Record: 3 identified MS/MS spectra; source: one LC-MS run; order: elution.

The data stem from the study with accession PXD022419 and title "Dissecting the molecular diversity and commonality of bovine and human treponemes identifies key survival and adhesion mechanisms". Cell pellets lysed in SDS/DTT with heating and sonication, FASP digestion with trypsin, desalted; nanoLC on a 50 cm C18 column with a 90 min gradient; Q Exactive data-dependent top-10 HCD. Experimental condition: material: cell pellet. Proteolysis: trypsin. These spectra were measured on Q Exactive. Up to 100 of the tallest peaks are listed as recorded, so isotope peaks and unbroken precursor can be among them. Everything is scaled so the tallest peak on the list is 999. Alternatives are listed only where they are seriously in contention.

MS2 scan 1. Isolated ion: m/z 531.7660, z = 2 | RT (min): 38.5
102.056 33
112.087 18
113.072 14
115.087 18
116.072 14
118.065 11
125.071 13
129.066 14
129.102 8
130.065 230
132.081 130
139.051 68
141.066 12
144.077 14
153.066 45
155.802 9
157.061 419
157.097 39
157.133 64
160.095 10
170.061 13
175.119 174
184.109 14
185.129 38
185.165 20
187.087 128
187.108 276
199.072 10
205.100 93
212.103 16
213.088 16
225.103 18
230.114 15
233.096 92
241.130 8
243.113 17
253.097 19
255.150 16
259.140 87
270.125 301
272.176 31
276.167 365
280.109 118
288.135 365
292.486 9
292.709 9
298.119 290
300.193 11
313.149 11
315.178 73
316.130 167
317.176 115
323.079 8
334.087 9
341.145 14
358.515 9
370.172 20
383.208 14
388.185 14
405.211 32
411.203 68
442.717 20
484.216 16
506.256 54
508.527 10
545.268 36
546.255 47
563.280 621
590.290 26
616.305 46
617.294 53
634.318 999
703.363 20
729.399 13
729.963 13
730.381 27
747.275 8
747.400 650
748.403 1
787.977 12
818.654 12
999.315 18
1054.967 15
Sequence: EWLAGTETR
Reliability: 99%
Mods: none | Error: +3.1 ppm | Stretches of unproven order: E1-W2
Assignments: 175.119: y1+, 276.167: y2+, 405.211: y3+, 506.256: y4+, 563.280: y5+, 634.318: y6+, 747.400: y7+, 316.130: b2+, 259.140: y2-NH3+, 388.185: y3-NH3+, 545.268: y5-H2O+, 546.255: y5-NH3+, 616.305: y6-H2O+, 617.294: y6-NH3+, 730.381: y7-NH3+, 298.119: b2-H2O+, 411.203: b3-H2O+, 102.056: a1+, 288.135: a2+, 129.066: int(AG), 157.133: int(LA-CO), 185.129: int(LA), 212.103: int(AGT-H2O), 230.114: int(AGT), 112.087: Imm-R-NH3, 748.403: y7+ isotope

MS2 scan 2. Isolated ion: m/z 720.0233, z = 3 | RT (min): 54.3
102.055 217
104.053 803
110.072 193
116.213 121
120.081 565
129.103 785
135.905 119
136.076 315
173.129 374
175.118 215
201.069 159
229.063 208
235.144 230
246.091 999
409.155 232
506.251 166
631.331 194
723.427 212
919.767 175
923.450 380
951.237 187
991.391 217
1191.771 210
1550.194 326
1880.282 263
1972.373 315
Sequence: MNYVVTVNGEKYEVEVER
Reliability: 90%
Mods: none | Error: +3.2 ppm | Stretches of unproven order: M1-N2, V4-K11, Y12-E13, V14-E17
Assignments: 175.118: y1+, 631.331: y5+, 923.450: y7+, 246.091: b2+, 409.155: b3+, 229.063: b2-NH3+, 102.055: Imm-E, 104.053: Imm-M, 136.076: Imm-Y

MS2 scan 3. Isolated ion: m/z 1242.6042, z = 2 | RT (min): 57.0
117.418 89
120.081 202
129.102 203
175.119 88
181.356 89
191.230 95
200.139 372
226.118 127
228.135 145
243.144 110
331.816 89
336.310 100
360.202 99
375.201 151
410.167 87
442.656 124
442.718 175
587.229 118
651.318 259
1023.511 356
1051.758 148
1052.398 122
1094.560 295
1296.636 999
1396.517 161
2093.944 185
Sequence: NLFNKDNNDIAMATTGLYQQGR
Reliability: 90%
Mods: none | Error: +3.0 ppm | Stretches of unproven order: N1-L2, N4-I10, A11-M12, T14-L17, Y18-Q19, Q20-G21
Assignments: 175.119: y1+, 360.202: y3+, 651.318: y5+, 1023.511: y9+, 1094.560: y10+, 1296.636: y12+, 228.135: b2+, 375.201: b3+, 200.139: a2+, 243.144: int(NK), 120.081: Imm-F